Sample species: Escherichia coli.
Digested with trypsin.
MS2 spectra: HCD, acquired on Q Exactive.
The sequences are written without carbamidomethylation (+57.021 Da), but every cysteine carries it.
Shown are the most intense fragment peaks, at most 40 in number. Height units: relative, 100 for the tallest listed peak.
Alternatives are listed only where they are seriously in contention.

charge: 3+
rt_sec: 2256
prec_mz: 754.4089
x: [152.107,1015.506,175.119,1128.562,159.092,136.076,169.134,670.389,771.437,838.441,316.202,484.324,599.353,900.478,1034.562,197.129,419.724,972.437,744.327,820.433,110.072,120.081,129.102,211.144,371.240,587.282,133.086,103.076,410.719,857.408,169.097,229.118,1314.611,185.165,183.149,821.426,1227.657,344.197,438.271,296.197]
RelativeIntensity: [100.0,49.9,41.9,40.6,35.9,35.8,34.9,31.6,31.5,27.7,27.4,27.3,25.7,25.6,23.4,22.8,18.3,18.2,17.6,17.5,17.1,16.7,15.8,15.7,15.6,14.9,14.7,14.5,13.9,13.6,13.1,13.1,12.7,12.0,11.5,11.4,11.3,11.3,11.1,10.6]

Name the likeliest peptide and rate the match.
PAIGVGAGNTPVVIDETADIK[Crotonyl]R
Confidence in the match: 0.90

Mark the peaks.
175.119 → y1 +R
371.240 → y2 +K[Crotonyl]
484.324 → y3 +I
599.353 → y4 +D
670.389 → y5 +A
771.437 → y6 +T
900.478 → y7 +E
1015.506 → y8 +D
1227.657 → y10 +VI
169.097 → b2 +PA
438.271 → b5 +IGV
838.441 → b10
1034.562 → b12 +PV
820.433 → b10-H2O
296.197 → internal PVV

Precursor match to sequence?
Calc. m/z 754.4094, error -0.6 ppm.

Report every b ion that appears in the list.
b2, b5, b10 and b12.

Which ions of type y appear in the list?
y1, y2, y3, y4, y5, y6, y7, y8 and y10.